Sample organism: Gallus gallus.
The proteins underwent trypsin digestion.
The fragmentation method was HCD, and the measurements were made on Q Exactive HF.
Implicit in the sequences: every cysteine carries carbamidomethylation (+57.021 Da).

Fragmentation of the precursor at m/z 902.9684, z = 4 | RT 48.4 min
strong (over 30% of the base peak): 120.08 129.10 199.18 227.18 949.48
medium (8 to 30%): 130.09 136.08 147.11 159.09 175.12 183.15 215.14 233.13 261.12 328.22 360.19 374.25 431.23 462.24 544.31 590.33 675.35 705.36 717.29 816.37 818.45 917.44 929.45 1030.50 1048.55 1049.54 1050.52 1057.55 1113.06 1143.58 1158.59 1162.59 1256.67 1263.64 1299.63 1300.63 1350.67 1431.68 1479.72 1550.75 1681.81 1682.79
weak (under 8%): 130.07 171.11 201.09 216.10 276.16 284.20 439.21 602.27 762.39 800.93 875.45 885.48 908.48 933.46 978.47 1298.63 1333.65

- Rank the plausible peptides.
  LLTPGFHYDVLKPYVALMAESTNVMLDKWEK
Probability correct: 99%

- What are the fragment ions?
  immonium F 120.08 | y1-H2O 129.10 | y1-NH3 130.09 | immonium Y 136.08 | y1 147.11 | immonium W 159.09 | int VA 171.11 | a2 199.18 | int AE 201.09 | int LT 215.14 | int TN 216.10 | b2 227.18 | int PY-CO 233.13 | int PY 261.12 | y2 276.16 | int VAL 284.20 | b3 328.22 | int PYV 360.19 | int PYVA 431.23 | int PGFH 439.21 | y3 462.24 | int PYVAL 544.31 | y4 590.33 | int PGFHY 602.27 | int PYVALM 675.35 | y5 705.36 | y6 818.45 | y16²⁺ 933.46 | y7 949.48 | y8 1048.55 | y19²⁺ 1113.06 | b10 1143.58 | y9 1162.59 | b11 1256.67 | y10 1263.64 | y11-NH3 1333.65 | y11 1350.67 | y12 1479.72 | y13 1550.75 | y14 1681.81